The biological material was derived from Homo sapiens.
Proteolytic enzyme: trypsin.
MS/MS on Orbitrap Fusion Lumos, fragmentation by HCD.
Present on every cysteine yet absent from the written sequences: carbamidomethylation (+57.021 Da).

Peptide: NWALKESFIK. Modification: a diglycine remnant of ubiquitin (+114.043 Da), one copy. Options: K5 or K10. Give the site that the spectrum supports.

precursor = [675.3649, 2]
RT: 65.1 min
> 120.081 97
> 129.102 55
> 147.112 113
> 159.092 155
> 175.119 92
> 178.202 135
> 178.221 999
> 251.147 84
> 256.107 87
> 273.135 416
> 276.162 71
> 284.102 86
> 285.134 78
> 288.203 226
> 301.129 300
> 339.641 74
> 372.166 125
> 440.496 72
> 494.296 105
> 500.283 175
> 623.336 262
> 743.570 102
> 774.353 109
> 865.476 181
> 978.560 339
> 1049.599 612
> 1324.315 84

y(1) at 147.112, y(4) at 494.296 and y(5) at 623.336 can be matched with the modification on K5, but not with it on K10. The site is K5, that is, NWALK[+114.0429]ESFIK.

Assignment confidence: very high
Peak labels:
- immonium F, 120.081
- y(1)-H2O, 129.102
- y(1), 147.112
- immonium W, 159.092
- a(2), 273.135
- b(2)-NH3, 284.102
- b(2), 301.129
- b(3), 372.166
- y(4), 494.296
- y(5), 623.336
- y(6), 865.476
- y(7), 978.560
- y(8), 1049.599